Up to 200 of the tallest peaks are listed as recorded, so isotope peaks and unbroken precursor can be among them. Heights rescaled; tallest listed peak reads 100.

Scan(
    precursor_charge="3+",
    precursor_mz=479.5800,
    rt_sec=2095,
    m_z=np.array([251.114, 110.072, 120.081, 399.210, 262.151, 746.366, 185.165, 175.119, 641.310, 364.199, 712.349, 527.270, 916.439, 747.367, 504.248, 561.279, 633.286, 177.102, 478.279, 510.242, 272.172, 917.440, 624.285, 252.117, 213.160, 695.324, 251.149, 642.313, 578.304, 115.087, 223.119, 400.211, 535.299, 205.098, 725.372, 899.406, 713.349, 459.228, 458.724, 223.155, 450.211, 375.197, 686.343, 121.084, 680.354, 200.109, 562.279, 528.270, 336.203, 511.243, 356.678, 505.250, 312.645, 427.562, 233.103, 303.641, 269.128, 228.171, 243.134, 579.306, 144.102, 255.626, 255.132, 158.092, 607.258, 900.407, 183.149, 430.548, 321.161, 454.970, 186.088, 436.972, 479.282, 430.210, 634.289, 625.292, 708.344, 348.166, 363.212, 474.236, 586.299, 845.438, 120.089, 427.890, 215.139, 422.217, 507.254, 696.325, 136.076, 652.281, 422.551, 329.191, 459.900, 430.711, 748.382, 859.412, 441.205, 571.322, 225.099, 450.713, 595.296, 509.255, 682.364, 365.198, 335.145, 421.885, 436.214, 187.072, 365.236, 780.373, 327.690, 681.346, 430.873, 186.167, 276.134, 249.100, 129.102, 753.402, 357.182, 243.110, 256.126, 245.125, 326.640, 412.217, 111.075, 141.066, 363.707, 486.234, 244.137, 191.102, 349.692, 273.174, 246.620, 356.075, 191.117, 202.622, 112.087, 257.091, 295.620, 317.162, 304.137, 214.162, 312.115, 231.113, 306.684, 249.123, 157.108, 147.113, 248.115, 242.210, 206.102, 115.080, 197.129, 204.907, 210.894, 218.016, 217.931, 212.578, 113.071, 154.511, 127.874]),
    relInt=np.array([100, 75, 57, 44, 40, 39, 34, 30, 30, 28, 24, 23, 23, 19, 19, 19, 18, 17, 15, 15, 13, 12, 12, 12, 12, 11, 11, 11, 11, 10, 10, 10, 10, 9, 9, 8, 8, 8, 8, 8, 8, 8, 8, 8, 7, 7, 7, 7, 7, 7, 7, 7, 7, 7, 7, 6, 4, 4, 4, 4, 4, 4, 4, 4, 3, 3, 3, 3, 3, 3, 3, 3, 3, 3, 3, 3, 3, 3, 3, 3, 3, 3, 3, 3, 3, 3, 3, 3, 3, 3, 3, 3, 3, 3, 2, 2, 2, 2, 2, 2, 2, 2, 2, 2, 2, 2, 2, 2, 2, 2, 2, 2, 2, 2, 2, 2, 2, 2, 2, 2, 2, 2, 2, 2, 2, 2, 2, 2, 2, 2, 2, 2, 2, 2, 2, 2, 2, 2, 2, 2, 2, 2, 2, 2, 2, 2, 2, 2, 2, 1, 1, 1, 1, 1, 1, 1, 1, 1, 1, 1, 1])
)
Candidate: (carb)-AHLRGFANQHSR
Confidence: 0.99
Runners-up: none found
Precursor error: +0.0 ppm; Explained intensity: 50%; Bond coverage: 9 of 11; Protein match: Serine/threonine-protein kinase 25 (STK25, O00506); Location: 2-13; Organism: Homo sapiens
Explained peaks: 175.119 y1 +R, 262.151 y2 +S, 399.210 y3 +H, 200.109 y3++, 527.270 y4 +Q, 641.310 y5 +N, 321.161 y5++, 712.349 y6 +A, 356.678 y6++, 859.412 y7 +F, 430.210 y7++, 916.439 y8 +G, 458.724 y8++, 365.198 b3 +(carb)-AHL, 157.108 y1-H2O, 158.092 y1-NH3, 245.125 y2-NH3, 191.102 y3-H2O++, 509.255 y4-H2O, 510.242 y4-NH3, 255.132 y4-H2O++, 255.626 y4-NH3++, 624.285 y5-NH3, 312.645 y5-NH3++, 695.324 y6-NH3, 348.166 y6-NH3++, 899.406 y8-NH3, 450.211 y8-NH3++, 177.102 int GF-CO, 186.088 int AN, 205.098 int GF, 223.155 int HL-CO, 225.099 int HS, 243.110 int NQ, 251.149 int HL, 276.134 int GFA, 110.072 H immonium, 112.087 R-NH3 immonium, 120.081 F immonium, 111.075 H immonium 13C, 121.084 F immonium 13C, 206.102 int GF 13C, 256.126 y4-NH3++ 13C, 357.182 y6++ 13C, 400.211 y3 13C, 430.711 y7++ 13C, 450.713 y8-NH3++ 13C, 459.228 y8++ 13C, 511.243 y4-NH3 13C, 528.270 y4 13C, 625.292 y5-NH3 13C, 642.313 y5 13C, 696.325 y6-NH3 13C, 713.349 y6 13C, 900.407 y8-NH3 13C, 917.440 y8 13C

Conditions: Source organism: Homo sapiens. Digestion of the proteins employed trypsin. Peptide fragmentation: HCD.